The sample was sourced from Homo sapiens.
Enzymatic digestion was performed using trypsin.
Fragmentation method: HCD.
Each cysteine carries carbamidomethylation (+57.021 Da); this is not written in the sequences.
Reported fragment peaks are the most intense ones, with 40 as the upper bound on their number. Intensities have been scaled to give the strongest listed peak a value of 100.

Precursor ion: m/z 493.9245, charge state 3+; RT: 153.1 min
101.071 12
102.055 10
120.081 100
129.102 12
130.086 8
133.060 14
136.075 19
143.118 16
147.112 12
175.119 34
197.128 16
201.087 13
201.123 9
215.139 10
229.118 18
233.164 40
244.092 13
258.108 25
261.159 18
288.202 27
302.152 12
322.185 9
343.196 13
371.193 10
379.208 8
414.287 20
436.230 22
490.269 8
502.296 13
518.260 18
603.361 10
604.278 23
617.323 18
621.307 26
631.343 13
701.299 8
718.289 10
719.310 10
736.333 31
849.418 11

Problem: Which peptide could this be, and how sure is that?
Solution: FIAEGIIDQGGGFR, near certain

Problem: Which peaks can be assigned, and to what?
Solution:
ion	m/z
Q immonium	101.071
E immonium	102.055
F immonium	120.081
y1+	175.119
internal AE	201.087
internal ID-CO	201.123
internal ID	229.118
a2+	233.164
internal DQ	244.092
internal AEG	258.108
b2+	261.159
y2+	322.185
internal IAEG	371.193
y3+	379.208
y4+	436.230
b5+	518.260
y6-NH3+	604.278
y6+	621.307
b6+	631.343
y7-NH3+	719.310
y7+	736.333
y8+	849.418

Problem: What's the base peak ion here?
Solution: Ion: F immonium. m/z: 120.081. Corresponds to the immonium ion of phenylalanine.